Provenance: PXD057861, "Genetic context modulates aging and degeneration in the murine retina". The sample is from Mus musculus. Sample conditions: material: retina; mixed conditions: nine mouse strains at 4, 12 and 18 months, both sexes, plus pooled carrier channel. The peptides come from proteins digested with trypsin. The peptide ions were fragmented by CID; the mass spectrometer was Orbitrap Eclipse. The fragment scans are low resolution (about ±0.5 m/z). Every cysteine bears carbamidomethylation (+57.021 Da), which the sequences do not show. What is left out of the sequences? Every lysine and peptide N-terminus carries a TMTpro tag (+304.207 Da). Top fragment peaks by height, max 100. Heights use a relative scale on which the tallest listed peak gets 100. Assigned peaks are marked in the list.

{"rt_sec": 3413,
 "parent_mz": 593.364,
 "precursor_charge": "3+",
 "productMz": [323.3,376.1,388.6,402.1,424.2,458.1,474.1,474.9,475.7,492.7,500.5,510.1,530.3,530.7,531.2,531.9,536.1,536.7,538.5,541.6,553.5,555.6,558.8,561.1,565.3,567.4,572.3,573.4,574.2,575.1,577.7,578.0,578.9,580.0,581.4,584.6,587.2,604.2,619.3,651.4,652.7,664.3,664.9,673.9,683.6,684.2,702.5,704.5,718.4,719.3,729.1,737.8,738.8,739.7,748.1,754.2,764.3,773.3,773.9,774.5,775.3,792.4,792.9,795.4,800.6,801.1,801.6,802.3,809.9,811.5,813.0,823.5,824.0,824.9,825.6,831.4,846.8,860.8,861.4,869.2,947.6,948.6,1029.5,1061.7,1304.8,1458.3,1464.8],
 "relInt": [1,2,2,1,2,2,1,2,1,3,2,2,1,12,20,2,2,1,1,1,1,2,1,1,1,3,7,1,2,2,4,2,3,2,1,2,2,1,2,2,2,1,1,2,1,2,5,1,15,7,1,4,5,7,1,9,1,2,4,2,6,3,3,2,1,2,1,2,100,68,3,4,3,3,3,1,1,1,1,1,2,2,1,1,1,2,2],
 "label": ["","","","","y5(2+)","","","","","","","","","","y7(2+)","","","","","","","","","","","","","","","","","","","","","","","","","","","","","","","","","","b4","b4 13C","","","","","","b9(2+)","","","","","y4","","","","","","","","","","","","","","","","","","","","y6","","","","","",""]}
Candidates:
1. AVQDITAAKPR 90%
Cleavages seen: 5 of 10